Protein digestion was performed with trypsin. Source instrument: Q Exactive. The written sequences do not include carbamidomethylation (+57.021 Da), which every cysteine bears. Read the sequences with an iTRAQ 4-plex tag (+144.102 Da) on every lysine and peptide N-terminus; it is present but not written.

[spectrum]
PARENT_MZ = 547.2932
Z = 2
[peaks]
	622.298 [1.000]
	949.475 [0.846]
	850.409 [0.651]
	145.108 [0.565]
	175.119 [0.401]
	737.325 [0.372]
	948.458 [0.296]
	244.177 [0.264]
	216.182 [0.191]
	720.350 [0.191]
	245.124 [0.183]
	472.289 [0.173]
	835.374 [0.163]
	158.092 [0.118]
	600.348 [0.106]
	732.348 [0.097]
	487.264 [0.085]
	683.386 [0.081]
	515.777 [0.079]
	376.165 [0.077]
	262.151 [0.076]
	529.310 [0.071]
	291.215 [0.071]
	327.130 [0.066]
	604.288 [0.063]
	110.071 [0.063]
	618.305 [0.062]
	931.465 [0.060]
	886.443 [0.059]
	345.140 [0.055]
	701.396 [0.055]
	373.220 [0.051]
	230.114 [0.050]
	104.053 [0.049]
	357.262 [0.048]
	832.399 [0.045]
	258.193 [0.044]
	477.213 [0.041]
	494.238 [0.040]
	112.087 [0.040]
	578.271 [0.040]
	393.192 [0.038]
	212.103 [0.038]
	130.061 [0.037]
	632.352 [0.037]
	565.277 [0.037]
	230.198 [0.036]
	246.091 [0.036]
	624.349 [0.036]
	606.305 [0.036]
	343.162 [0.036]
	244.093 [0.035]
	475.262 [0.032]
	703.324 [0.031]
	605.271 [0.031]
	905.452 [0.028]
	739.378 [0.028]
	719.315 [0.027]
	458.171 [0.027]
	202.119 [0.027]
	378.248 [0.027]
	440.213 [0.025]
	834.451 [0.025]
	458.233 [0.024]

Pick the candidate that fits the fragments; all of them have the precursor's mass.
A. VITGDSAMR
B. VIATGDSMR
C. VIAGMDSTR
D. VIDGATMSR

D.

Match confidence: 99%
Matched peaks: 104.053 [imm. M], 112.087 [imm. R-NH3], 145.108 [cleaved tag], 158.092 [y1-NH3], 175.119 [y1], 212.103 [int GAT-H2O], 216.182 [a1], 230.114 [int GAT], 244.093 [int DGA], 244.177 [b1], 245.124 [y2-NH3], 262.151 [y2], 345.140 [int DGAT], 357.262 [b2], 376.165 [y3-NH3], 393.192 [y3], 472.289 [b3], 477.213 [y4-NH3], 494.238 [y4], 529.310 [b4], 565.277 [y5], 600.348 [b5], 604.288 [y6-H2O], 605.271 [y6-NH3], 622.298 [y6], 683.386 [b6-H2O], 701.396 [b6], 719.315 [y7-H2O], 737.325 [y7], 832.399 [y8-H2O], 850.409 [y8]